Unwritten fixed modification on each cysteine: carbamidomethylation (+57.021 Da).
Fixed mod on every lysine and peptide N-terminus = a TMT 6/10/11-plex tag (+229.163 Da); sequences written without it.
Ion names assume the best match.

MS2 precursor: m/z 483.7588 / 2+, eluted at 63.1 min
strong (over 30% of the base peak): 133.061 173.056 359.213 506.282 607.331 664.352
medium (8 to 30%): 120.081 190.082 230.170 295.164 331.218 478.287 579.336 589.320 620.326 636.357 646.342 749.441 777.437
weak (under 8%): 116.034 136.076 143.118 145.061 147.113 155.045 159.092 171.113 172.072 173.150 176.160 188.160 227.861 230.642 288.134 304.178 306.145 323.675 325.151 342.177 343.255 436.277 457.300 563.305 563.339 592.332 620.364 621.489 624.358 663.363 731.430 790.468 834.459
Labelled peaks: {"y1": 133.061, "y2": 190.082, "b1": 359.213, "b2": 506.282, "b3": 607.331, "b4": 664.352, "b5": 777.437, "b6": 834.459, "y1-17": 116.034, "y2-18": 172.072, "y2-17": 173.056, "y4-18": 342.177, "b3-18": 589.320, "b4-18": 646.342, "a1": 331.218, "a2": 478.287, "a3": 579.336, "a4": 636.357, "a5": 749.441, "int(GL-28)": 143.118, "int(GL)": 171.113, "int(FTG-18)": 288.134, "int(FTG)": 306.145, "immonium F": 120.081, "cleaved tag": 230.170}
Rank 1: EFTGLGN, 99%
PTMs: only the fixed ones
Chemical formula: C40[13C]4H68N9[15N]O14
Monoisotopic mass: 965.5021 Da
Mass error: +1.0 ppm
Explained intensity: 89%
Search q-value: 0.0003
Protein's organism: Drosophila melanogaster
Measured neutral mass: 965.503 Da
Cleavage: one end was not made by the enzyme
Order not shown by the fragments: none

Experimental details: Sample origin: Drosophila melanogaster. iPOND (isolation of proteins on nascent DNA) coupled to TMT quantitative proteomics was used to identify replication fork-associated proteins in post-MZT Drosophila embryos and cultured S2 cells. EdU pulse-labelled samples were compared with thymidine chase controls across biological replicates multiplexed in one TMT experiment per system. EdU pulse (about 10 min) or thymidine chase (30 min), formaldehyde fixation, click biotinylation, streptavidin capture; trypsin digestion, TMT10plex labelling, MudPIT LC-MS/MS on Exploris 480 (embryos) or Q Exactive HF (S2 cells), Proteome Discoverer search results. Recorded for this sample: extract: iPOND streptavidin pull-down of EdU-labelled nascent chromatin; multiplexed conditions: EdU pulse and thymidine chase replicates. Peptides were produced with trypsin as the protease. Fragmentation | HCD.